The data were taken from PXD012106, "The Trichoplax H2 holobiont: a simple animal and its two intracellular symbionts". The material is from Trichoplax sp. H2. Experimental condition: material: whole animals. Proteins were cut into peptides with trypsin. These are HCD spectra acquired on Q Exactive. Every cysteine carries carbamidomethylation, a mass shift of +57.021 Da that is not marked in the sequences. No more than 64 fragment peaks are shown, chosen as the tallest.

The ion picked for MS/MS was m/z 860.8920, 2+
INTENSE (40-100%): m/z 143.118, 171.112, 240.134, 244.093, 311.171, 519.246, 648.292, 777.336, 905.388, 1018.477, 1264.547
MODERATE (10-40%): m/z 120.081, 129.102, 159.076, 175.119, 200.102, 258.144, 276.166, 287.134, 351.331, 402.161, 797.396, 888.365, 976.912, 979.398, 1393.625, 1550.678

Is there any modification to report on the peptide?
No modifications to list.

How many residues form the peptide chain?
Residue count: 15.

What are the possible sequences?
AVSAQDMLQEENETR
Assignment confidence: 0.99

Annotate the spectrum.
  143.12 a2+
  159.08 internal SA
  171.11 b2+
  175.12 y1+
  200.10 internal AQ
  240.13 b3-H2O+
  244.09 internal QD
  258.14 b3+
  276.17 y2+
  287.13 internal SAQ
  311.17 b4-H2O+
  402.16 internal SAQD
  519.25 y4+
  648.29 y5+
  777.34 y6+
  888.37 y7-NH3+
  905.39 y7+
  1018.48 y8+
  1264.55 y10+
  1550.68 y13+